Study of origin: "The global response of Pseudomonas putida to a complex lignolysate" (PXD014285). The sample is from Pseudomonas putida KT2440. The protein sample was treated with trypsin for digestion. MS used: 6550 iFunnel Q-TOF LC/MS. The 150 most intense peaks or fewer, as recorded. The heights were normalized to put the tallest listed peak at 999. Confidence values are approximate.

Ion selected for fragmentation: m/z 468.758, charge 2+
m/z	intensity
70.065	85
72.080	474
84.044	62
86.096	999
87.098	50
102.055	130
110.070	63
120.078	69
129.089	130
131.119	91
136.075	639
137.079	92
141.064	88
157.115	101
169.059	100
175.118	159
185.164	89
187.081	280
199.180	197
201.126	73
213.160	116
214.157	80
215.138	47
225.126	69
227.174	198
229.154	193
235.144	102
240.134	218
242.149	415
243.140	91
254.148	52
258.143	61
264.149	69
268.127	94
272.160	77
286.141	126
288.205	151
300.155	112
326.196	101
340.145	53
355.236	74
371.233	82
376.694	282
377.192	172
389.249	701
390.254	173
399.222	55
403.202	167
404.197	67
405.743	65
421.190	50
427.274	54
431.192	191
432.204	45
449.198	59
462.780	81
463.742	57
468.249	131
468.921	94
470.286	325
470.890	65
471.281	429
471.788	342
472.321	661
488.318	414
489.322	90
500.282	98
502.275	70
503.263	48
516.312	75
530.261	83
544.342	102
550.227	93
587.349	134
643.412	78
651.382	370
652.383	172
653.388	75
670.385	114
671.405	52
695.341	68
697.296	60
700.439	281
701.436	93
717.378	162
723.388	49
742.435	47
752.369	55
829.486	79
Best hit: EGVYVTLR
Confidence: 99%
Modifications: none
Calculated mass: 935.5076 Da
Matched intensity: 41%
Cleavages seen: 5 of 7
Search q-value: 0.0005
Species: Pseudomonas putida
Observed mass: 935.501 Da
Residues the ladder does not order: E1-V3
Assigned peaks: immonium V (72.080) | immonium E-H2O (84.044) | immonium L/I (86.096) | immonium L/I isotope (87.098) | a1 (102.055) | immonium Y (136.075) | immonium Y isotope (137.079) | b2-H2O (169.059) | y1 (175.118) | a3 (258.143) | b3-H2O (268.127) | b3 (286.141) | y2 (288.205) | y5++ (326.196) | y3-H2O (371.233) | y3 (389.249) | y3 isotope (390.254) | b4-H2O (431.192) | b4 (449.198) | y4 (488.318) | y4 isotope (489.322) | b5-H2O (530.261) | y5 (651.382) | y5 isotope (652.383) | y5 2nd isotope (653.388)